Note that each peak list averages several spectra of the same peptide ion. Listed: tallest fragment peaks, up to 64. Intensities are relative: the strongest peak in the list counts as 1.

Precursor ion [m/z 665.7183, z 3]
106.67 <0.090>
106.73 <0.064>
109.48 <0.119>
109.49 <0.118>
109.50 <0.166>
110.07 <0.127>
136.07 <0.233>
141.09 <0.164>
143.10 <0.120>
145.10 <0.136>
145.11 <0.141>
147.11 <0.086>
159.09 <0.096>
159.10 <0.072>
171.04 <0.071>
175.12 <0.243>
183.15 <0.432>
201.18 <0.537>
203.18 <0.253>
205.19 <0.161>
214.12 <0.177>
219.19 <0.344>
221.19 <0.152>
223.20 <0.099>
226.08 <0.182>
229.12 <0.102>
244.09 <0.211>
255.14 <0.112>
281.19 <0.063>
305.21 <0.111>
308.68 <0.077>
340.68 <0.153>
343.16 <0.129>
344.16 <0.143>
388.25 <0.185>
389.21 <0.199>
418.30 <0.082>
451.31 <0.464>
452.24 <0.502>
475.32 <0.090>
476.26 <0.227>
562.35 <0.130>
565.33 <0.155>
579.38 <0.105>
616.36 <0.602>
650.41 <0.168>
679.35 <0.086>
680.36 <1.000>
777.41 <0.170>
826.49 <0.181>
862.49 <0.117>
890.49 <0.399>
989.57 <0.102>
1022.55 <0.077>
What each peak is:
451.31 → y1 +K[iTRAQ8plex]
579.38 → y2 +Q
650.41 → y3 +A
452.24 → b1 +[iTRAQ8plex]-M[Oxidation]
565.33 → b2 +I
680.36 → b3 +D
777.41 → b4 +P
890.49 → b5 +I
989.57 → b6 +V
562.35 → y2-NH3
616.36 → b3-CH4SO
826.49 → b5-CH4SO
862.49 → a5
343.16 → int VNE
305.21 → intact tag
Peptide: [iTRAQ8plex]-M[Oxidation]IDPIVNELAQK[iTRAQ8plex] [confident, 99%]
Modifications: an iTRAQ 8-plex tag on the N-terminus, oxidation on M1 and an iTRAQ 8-plex tag on K12
Theoretical neutral mass: 1994.1332 Da
Matched intensity: 41%
Order taken from the database: N7-L9

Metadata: Taxonomy: Arabidopsis thaliana. The experiment used HCD for fragmentation.